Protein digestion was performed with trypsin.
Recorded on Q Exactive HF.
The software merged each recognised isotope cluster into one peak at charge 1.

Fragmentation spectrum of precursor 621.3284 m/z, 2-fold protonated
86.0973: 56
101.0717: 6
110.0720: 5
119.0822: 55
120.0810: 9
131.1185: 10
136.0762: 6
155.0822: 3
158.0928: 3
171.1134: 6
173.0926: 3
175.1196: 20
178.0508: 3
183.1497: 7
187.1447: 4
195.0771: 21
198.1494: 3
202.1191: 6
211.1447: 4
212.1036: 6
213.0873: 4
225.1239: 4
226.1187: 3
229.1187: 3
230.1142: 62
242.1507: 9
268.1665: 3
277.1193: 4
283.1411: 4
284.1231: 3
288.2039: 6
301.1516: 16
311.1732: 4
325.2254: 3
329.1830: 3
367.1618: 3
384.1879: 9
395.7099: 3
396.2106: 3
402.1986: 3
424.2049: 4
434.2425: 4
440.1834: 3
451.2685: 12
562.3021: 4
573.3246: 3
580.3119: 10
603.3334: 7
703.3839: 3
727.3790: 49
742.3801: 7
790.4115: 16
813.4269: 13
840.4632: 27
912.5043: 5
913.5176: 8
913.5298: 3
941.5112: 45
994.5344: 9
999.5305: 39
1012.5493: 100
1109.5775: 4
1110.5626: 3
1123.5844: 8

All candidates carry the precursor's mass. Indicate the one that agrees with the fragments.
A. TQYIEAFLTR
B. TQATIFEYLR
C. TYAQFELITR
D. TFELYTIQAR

The peptide is TQATIFEYLR (B). Matched b and y ion counts: 3 for A, 11 for B, 1 for C and 1 for D.

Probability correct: 0.99
Annotated peaks:
m/z 86.0973: imm(L/I)
m/z 101.0717: imm(Q)
m/z 120.0810: imm(F)
m/z 136.0762: imm(Y)
m/z 155.0822: internal AT-H2O
m/z 158.0928: y1-NH3
m/z 173.0926: internal AT
m/z 175.1196: y1
m/z 202.1191: a2
m/z 212.1036: b2-H2O
m/z 213.0873: b2-NH3
m/z 230.1142: b2
m/z 277.1193: internal FE
m/z 283.1411: b3-H2O
m/z 284.1231: b3-NH3
m/z 288.2039: y2
m/z 301.1516: b3
m/z 384.1879: b4-H2O
m/z 402.1986: b4
m/z 434.2425: y3-NH3
m/z 440.1834: internal FEY
m/z 451.2685: y3
m/z 562.3021: y4-H2O
m/z 580.3119: y4
m/z 727.3790: y5
m/z 840.4632: y6
m/z 941.5112: y7
m/z 994.5344: y8-H2O
m/z 1012.5493: y8
m/z 1123.5844: y9-NH3